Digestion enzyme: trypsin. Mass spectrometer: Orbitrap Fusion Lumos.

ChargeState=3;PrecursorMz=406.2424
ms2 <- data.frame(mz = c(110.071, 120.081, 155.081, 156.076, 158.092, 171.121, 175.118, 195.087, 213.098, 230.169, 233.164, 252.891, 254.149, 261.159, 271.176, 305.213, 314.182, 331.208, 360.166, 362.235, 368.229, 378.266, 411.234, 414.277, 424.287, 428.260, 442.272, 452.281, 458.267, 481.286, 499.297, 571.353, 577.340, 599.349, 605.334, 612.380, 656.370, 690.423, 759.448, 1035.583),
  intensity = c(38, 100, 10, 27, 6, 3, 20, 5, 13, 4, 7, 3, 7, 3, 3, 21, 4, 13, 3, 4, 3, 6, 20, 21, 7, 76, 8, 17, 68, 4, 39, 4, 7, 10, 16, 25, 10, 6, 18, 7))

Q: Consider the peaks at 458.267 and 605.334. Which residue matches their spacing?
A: Difference 147.067, in line with phenylalanine (F) (residue mass 147.068).

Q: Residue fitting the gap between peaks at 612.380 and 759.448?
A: The spacing comes out at 147.068. That corresponds to phenylalanine (F), residue mass 147.068.

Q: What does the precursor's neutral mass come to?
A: 1215.705 Da. Working: subtract the proton mass 1.00728 from the m/z, then multiply by 3.

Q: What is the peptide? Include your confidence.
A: (tmtpro)-H(ox)FLAPGVR (very likely)

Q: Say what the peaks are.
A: 110.07 Imm-H, 120.08 Imm-F, 155.08 int PG, 158.09 y1-NH3, 175.12 y1, 233.16 int FL-CO, 254.15 int PGV, 261.16 int FL, 305.21 cleaved tag, 314.18 y3-NH3, 331.21 y3, 411.23 y4-NH3, 428.26 y4, 458.27 b1, 499.30 y5, 577.34 a2, 605.33 b2, 612.38 y6, 690.42 a3, 759.45 y7

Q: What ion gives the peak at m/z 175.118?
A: The signal at m/z 175.118 is annotated y1: the last residue (R), charge 1+.

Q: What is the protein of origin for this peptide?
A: Acyl-coenzyme A thioesterase 1 (Acot1, O55137), residues 128 to 135; it is shared, with other genes numbering 1.